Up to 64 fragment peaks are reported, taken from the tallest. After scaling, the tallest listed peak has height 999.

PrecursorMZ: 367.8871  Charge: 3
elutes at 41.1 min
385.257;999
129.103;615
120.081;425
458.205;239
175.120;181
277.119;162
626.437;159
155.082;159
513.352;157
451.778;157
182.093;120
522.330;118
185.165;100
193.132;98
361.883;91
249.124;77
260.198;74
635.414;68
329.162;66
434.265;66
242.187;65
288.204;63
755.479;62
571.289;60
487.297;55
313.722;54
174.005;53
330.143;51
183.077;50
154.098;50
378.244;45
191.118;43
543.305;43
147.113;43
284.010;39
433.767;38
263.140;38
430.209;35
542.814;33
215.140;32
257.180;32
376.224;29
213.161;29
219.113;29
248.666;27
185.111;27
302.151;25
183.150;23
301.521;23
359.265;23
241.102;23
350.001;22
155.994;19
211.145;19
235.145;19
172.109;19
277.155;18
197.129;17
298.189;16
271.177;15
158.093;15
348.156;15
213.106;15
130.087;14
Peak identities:
ion	m/z
immonium F	120.081
y1-NH3	158.093
a2	172.109
y1	175.120
b2-H2O	182.093
b2-NH3	183.077
internal-PL-CO	183.150
internal-AF-CO	191.118
y3++	193.132
internal-PL	211.145
internal-AF	219.113
internal-LK	242.187
y4-NH3++	248.666
internal-FE-CO	249.124
y4++	257.180
y2-NH3	271.177
internal-FE	277.119
y2	288.204
y7+++	301.521
y5++	313.722
b3-H2O	329.162
b3-NH3	330.143
internal-AFE	348.156
parent-H2O+++	361.883
y6++	378.244
y3	385.257
y7++	451.778
b4-H2O	458.205
y8++	487.297
y4	513.352
b5-H2O	571.289
y5	626.437
y6	755.479
Candidate peptides:
1) QAFELKPLR: 0.99
Calculated monoisotopic mass: 1100.6342 Da
Matched intensity: 66%
Backbone bonds with an ion: 8 of 8
Observed mass: 1100.639 Da
Stretches of unproven order: none

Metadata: The sample derives from Homo sapiens. Dissociation method: HCD.